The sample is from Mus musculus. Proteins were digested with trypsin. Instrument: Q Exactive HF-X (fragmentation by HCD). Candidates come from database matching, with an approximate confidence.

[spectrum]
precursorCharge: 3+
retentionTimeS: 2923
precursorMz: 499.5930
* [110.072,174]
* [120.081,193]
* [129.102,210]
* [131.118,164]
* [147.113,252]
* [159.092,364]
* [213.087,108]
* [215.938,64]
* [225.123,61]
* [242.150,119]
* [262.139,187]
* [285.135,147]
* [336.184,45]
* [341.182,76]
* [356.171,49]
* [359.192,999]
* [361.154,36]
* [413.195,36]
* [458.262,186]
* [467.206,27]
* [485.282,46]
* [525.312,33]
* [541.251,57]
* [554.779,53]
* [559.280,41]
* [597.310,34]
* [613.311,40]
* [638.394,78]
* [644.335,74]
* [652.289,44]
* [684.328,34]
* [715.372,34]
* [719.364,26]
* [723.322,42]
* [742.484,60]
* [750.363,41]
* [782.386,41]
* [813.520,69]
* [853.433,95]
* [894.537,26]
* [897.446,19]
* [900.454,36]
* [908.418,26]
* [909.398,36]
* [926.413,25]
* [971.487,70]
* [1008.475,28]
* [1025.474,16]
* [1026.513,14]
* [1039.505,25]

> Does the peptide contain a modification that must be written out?
Negative.

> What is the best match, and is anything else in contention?
LQFHAGQAWVPDK
P(correct): 0.99
Other candidates: none

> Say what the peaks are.
147.11 y1 | 262.14 y2 | 359.19 y3 | 458.26 y4 | 644.34 y5 | 715.37 y6 | 900.45 y8 | 971.49 y9 | 554.78 y10++ | 242.15 b2 | 597.31 b5 | 782.39 b7 | 853.43 b8 | 1039.51 b9 | 129.10 y1-H2O | 341.18 y3-H2O | 225.12 b2-NH3 | 213.09 internal PD | 285.14 internal FH | 356.17 internal FHA | 413.20 internal QFH | 110.07 imm(H) | 120.08 imm(F) | 159.09 imm(W)

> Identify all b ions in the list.
b2, b5, b7, b8 and b9.

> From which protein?
Developmental pluripotency-associated protein 4 (Dppa4, Q8CCG4), residues 242 to 254.

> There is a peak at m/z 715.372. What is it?
The peak at m/z 715.372 is y6: the last 6 residues (AWVPDK), charge 1+.